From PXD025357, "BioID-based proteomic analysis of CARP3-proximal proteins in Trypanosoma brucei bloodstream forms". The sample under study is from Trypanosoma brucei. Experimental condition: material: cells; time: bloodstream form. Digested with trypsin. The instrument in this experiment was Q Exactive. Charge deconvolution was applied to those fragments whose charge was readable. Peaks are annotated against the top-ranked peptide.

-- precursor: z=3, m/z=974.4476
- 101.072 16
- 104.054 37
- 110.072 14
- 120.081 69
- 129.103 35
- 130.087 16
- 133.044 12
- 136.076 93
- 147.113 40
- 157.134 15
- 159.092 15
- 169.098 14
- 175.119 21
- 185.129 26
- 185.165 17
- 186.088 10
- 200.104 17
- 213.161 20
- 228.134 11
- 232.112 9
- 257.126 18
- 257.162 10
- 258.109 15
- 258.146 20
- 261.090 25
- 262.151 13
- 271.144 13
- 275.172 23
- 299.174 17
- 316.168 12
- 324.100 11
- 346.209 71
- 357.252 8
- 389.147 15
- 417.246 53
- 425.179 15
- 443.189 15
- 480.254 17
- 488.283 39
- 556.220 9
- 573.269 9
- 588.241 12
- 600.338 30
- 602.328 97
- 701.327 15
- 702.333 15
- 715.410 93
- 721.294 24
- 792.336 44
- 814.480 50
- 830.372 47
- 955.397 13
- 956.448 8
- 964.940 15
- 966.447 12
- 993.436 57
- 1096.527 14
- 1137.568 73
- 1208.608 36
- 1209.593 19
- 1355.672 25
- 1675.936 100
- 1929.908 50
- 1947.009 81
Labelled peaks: {"y1+ +K": 147.113, "y2+ +Q": 275.172, "y3+ +A": 346.209, "y4+ +A": 417.246, "y5+ +A": 488.283, "y6+ +N": 602.328, "y7+ +L": 715.410, "y8+ +V": 814.480, "y10+ +YC[Carbamidomethyl]": 1137.568, "y11+ +A": 1208.608, "y12+ +F": 1355.672, "b2+ +AI": 185.129, "b3+ +M": 316.168, "b5+ +EQ": 573.269, "b7+ +GA": 701.327, "b8+ +E": 830.372, "b9+ +Y": 993.436, "y1-H2O+": 129.103, "y1-NH3+": 130.087, "y2-H2O+": 257.162, "y2-NH3+": 258.146, "y19-NH3++": 956.448, "a2+": 157.134, "VL-CO internal": 185.165, "QG internal": 186.088, "AQ internal": 200.104, "VL internal": 213.161, "LN internal": 228.134, "QGA internal": 257.126, "EQ internal": 258.109, "ME internal": 261.090, "LNA internal": 299.174, "YC[Carbamidomethyl] internal": 324.100, "MEQ internal": 389.147, "PGSGGS internal": 443.189, "imm(Q)": 101.072, "imm(M)": 104.054, "imm(F)": 120.081, "imm(C(cam))": 133.044, "imm(Y)": 136.076}
ID: AIMEQGAEYPGSGGSMFAYC[Carbamidomethyl]VLNAAAQK, confident
Modified residues: carbamidomethylation on C20; Error: +0.5 ppm; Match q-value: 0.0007; Observed mass: 2920.321 Da; Order not fixed by the main ion series: A1-I2, E4-Q5, G6-A7, P10-M16, Y19-C20